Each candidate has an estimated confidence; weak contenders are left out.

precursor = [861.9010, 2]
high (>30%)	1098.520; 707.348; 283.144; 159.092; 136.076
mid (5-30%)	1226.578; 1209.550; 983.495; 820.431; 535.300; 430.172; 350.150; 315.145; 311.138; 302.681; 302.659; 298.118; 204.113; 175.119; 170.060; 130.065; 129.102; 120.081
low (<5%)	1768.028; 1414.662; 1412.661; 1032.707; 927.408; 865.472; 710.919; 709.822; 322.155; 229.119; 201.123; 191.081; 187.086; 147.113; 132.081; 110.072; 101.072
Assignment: FYWQDYLGDNFVR
Certainty: secure
Mass error: +2.1 ppm; Bonds covered: 8 of 12; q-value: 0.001; Observed mass: 1721.787 Da; Order not fixed by the main ion series: F1-Y2, G8-D9, N10-V12
Assignments: 101.072 is imm Q | 120.081 is imm F | 136.076 is imm Y | 159.092 is imm W | 175.119 is y1 | 283.144 is a2 | 311.138 is b2 | 315.145 is int WQ | 322.155 is int YW-28 | 350.150 is int YW | 430.172 is int WQD | 535.300 is y4 | 707.348 is y6 | 820.431 is y7 | 983.495 is y8 | 1098.520 is y9 | 1209.550 is y10-17 | 1226.578 is y10 | 1412.661 is y11

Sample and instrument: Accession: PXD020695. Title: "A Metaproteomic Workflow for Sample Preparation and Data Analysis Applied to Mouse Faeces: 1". Sample details: organism: mouse gut metagenome; material: faeces. For digestion, trypsin was used. Mass spectrometer: Q Exactive HF. Fragmentation method: HCD.